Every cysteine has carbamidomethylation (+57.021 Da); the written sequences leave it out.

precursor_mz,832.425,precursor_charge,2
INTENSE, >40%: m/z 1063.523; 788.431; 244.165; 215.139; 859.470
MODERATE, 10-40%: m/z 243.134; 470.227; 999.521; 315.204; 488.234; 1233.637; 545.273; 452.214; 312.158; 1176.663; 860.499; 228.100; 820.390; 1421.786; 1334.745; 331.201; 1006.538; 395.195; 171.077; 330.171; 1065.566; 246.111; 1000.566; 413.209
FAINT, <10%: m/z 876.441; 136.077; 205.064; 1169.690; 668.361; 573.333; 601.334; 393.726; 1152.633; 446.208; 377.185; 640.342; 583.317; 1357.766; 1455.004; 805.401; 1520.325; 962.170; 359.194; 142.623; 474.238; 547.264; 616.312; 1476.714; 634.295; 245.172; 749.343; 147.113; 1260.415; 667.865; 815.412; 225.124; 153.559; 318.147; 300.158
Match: ELSTGIGM[Oxidation]APGGYVAPK, 99%
Intensity explained: 66%
Cleavages seen: 10 of 16
Protein match: AP-2 complex subunit beta (AP2B1, P63010)
Species: Homo sapiens
Neutral mass: 1662.835 Da
Matched peaks: 147.113 (y1); 244.165 (y2); 315.204 (y3); 788.431 (y8); 859.470 (y9); 1063.523 (y11); 1233.637 (y13); 243.134 (b2); 330.171 (b3); 488.234 (b5); 999.521 (y11-CH4SO); 225.124 (b2-H2O); 312.158 (b3-H2O); 413.209 (b4-H2O); 470.227 (b5-H2O); 583.317 (b6-H2O); 215.139 (a2); 205.064 (internal GM[Oxidation]); 228.100 (internal STG-H2O); 246.111 (internal STG); 318.147 (internal IGM[Oxidation]); 359.194 (internal LSTG); 377.185 (internal GGYV); 474.238 (internal PGGYV); 545.273 (internal PGGYVA); 136.077 (imm. Y)

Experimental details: Species sampled: Homo sapiens. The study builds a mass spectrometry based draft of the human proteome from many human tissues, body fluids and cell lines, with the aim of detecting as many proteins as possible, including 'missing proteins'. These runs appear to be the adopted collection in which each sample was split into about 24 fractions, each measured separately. Fragmentation mode: HCD.